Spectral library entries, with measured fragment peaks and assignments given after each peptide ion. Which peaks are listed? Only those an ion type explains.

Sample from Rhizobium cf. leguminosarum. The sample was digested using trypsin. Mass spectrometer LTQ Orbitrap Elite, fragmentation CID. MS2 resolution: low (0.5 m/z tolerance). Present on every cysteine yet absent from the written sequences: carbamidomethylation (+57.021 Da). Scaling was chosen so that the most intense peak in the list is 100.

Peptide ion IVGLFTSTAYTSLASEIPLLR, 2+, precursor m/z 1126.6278
MZ:1869.9; relInt:13; label:y17
MZ:1755.7; relInt:73; label:b17 isotope
MZ:1754.7; relInt:93; label:b17
MZ:1737.7; relInt:21; label:b17-H2O isotope
MZ:1736.7; relInt:40; label:b17-H2O
MZ:1722.6; relInt:16; label:y16
MZ:1642.6; relInt:24; label:b16 isotope
MZ:1641.6; relInt:25; label:b16
MZ:1622.7; relInt:16; label:y15 isotope
MZ:1621.7; relInt:16; label:y15
MZ:1534.6; relInt:17; label:y14
MZ:1434.7; relInt:12; label:y13 isotope
MZ:1433.6; relInt:25; label:y13
MZ:1426.5; relInt:20; label:b14 isotope
MZ:1425.6; relInt:27; label:b14
MZ:1408.6; relInt:14; label:b14-H2O isotope
MZ:1407.5; relInt:18; label:b14-H2O
MZ:1363.6; relInt:19; label:y12 isotope
MZ:1362.5; relInt:49; label:y12
MZ:1354.5; relInt:13; label:b13
MZ:1336.5; relInt:18; label:b13-H2O
MZ:1200.6; relInt:32; label:y11 isotope
MZ:1199.5; relInt:44; label:y11
MZ:1099.4; relInt:31; label:y10 isotope
MZ:1098.5; relInt:55; label:y10
MZ:1011.4; relInt:26; label:y9
MZ:899.3; relInt:13; label:y8 isotope
MZ:898.3; relInt:56; label:y8
MZ:872.3; relInt:11; label:b9-H2O
MZ:828.3; relInt:26; label:y7 isotope
MZ:827.3; relInt:64; label:y7
MZ:740.2; relInt:18; label:y6
MZ:611.2; relInt:48; label:y5
MZ:499.1; relInt:18; label:y4 isotope
MZ:498.1; relInt:100; label:y4
Chance of being right: 99%

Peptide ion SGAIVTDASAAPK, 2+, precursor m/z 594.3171
MZ:972.5; relInt:17; label:y10
MZ:945.4; relInt:9; label:b11 isotope
MZ:944.4; relInt:27; label:b11
MZ:926.4; relInt:9; label:b11-H2O
MZ:874.4; relInt:4; label:b10 isotope
MZ:873.4; relInt:9; label:b10
MZ:860.4; relInt:42; label:y9 isotope
MZ:859.4; relInt:100; label:y9
MZ:856.3; relInt:3; label:b10-H2O isotope
MZ:855.4; relInt:15; label:b10-H2O
MZ:802.3; relInt:3; label:b9
MZ:761.3; relInt:23; label:y8 isotope
MZ:760.3; relInt:82; label:y8
MZ:715.3; relInt:5; label:b8
MZ:697.3; relInt:4; label:b8-H2O
MZ:660.3; relInt:10; label:y7 isotope
MZ:659.3; relInt:28; label:y7
MZ:644.3; relInt:3; label:b7
MZ:585.3; relInt:18; label:parent-H2O++
MZ:544.3; relInt:5; label:y6
MZ:530.3; relInt:3; label:b6 isotope
MZ:529.2; relInt:10; label:b6
MZ:511.1; relInt:5; label:b6-H2O
MZ:486.7; relInt:12; label:y10++
MZ:473.2; relInt:11; label:y5
MZ:429.1; relInt:5; label:b5 isotope
MZ:428.1; relInt:37; label:b5
MZ:410.1; relInt:6; label:b5-H2O
MZ:400.1; relInt:9; label:a5
MZ:386.1; relInt:7; label:y4
MZ:329.1; relInt:40; label:b4
MZ:315.1; relInt:16; label:y3
MZ:244.0; relInt:15; label:y2
Chance of being right: 99%

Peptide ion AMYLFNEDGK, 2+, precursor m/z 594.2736
MZ:986.2; relInt:26; label:y8 isotope
MZ:985.3; relInt:87; label:y8
MZ:984.4; relInt:7; label:b8
MZ:823.2; relInt:12; label:y7 isotope
MZ:822.2; relInt:60; label:y7
MZ:740.1; relInt:7; label:b6
MZ:710.1; relInt:21; label:y6 isotope
MZ:709.2; relInt:100; label:y6
MZ:627.1; relInt:7; label:b5 isotope
MZ:626.1; relInt:15; label:b5
MZ:585.2; relInt:36; label:parent-H2O++
MZ:562.1; relInt:36; label:y5
MZ:558.6; relInt:12; label:y9++
MZ:544.0; relInt:19; label:y5-H2O
MZ:493.0; relInt:86; label:y8++
MZ:479.0; relInt:20; label:b4
MZ:451.0; relInt:13; label:a4
MZ:365.9; relInt:39; label:b3
MZ:202.8; relInt:13; label:b2
Chance of being right: 99%

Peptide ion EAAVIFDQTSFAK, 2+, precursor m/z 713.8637
MZ:1280.4; relInt:9; label:b12
MZ:1155.4; relInt:10; label:y10
MZ:1062.3; relInt:7; label:b10
MZ:1057.4; relInt:20; label:y9 isotope
MZ:1056.3; relInt:85; label:y9
MZ:975.3; relInt:7; label:b9
MZ:957.3; relInt:12; label:b9-H2O
MZ:944.2; relInt:16; label:y8 isotope
MZ:943.3; relInt:100; label:y8
MZ:797.2; relInt:19; label:y7 isotope
MZ:796.2; relInt:38; label:y7
MZ:704.7; relInt:17; label:parent-H2O++
MZ:681.2; relInt:12; label:y6
MZ:631.2; relInt:8; label:b6
MZ:613.3; relInt:6; label:b6-H2O
MZ:603.2; relInt:7; label:a6
MZ:553.0; relInt:7; label:y5
MZ:535.0; relInt:7; label:y5-H2O
MZ:484.1; relInt:14; label:b5
MZ:466.1; relInt:15; label:b5-H2O
MZ:452.0; relInt:11; label:y4
MZ:371.0; relInt:14; label:b4
MZ:353.0; relInt:15; label:b4-H2O
MZ:343.1; relInt:7; label:a4
MZ:272.0; relInt:7; label:b3
Chance of being right: 99%